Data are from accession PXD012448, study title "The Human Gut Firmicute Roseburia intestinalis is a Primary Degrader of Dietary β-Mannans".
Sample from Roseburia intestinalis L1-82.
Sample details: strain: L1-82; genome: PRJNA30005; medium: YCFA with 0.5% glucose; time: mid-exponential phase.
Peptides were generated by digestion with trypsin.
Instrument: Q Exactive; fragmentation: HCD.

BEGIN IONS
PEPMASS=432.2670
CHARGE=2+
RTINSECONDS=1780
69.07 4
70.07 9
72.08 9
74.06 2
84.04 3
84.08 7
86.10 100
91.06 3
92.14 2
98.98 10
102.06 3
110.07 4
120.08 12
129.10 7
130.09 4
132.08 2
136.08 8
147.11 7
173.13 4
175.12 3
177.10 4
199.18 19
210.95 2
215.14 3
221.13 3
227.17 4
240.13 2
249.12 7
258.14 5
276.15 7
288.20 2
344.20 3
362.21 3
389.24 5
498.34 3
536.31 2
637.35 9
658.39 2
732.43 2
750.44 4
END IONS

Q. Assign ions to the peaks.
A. y1 = 147.11; y2 = 276.15; y3 = 389.24; y4 = 536.31; y5 = 637.35; y6 = 750.44; b2 = 227.17; y1-H2O = 129.10; y1-NH3 = 130.09; y2-H2O = 258.14; y6-H2O = 732.43; a2 = 199.18; int(LT) = 215.14; int(TF-CO) = 221.13; int(TF) = 249.12; int(LTF-H2O) = 344.20; int(LTF) = 362.21; Imm-T = 74.06; Imm-E-H2O = 84.04; Imm-K-NH3 = 84.08; Imm-L/I = 86.10; Imm-E = 102.06; Imm-F = 120.08

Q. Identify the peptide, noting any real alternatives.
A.
#1 ILTFIEK [99%]

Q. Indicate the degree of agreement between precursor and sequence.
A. Compared with the calculated m/z (432.2655), the error amounts to +3.5 ppm.

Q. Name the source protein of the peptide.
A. Transcriptional regulator, AsnC family (ROSINTL182_06224, C7G8J8), residues 11 to 17 (other genes whose proteins hold it: 1).

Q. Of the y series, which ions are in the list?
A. y1, y2, y3, y4, y5 and y6.

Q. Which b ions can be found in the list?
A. b2.